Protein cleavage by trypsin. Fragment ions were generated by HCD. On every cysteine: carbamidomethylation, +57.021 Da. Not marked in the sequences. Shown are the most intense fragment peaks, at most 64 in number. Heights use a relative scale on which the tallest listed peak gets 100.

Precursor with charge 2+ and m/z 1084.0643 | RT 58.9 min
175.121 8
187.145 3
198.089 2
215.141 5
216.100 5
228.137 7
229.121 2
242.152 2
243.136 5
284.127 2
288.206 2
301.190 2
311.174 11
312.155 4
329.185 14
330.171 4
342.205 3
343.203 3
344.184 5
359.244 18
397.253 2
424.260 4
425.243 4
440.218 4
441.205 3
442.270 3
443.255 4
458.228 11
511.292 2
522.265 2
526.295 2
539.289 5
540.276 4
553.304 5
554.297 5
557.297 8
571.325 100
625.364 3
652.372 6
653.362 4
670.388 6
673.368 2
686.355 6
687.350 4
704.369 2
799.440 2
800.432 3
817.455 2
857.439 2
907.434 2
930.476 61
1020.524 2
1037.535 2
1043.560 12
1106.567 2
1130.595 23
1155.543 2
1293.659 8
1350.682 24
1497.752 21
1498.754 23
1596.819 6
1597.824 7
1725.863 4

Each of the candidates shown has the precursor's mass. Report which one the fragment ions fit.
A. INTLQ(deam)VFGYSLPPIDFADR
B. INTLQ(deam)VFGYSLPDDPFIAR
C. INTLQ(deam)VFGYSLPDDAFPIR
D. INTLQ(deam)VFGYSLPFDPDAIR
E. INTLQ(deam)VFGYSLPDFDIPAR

D

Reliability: confident, 99%
Explained peaks:
- y1, 175.121
- int. TL-CO, 187.145
- int. NT-H2O, 198.089
- int. TL, 215.141
- int. NT, 216.100
- b2, 228.137
- int. Q(deam)V, 229.121
- int. LQ(deam), 243.136
- int. PDA, 284.127
- y2, 288.206
- a3, 301.190
- b3-H2O, 311.174
- b3-NH3, 312.155
- b3, 329.185
- int. LQ(deam)V, 342.205
- int. TLQ(deam), 344.184
- y3, 359.244
- b4-H2O, 424.260
- b4-NH3, 425.243
- b4, 442.270
- int. TLQ(deam)V, 443.255
- int. NTLQ(deam), 458.228
- b5-H2O, 553.304
- y5-NH3, 554.297
- y5, 571.325
- b6-H2O, 652.372
- b6-NH3, 653.362
- b6, 670.388
- y6, 686.355
- b7-H2O, 799.440
- b7-NH3, 800.432
- b7, 817.455
- y8, 930.476
- b9, 1037.535
- y9, 1043.560
- b10-H2O, 1106.567
- y10, 1130.595
- y11, 1293.659
- y12, 1350.682
- y13, 1497.752
- y13 iso1, 1498.754
- b14, 1596.819
- b14 iso1, 1597.824
- y15, 1725.863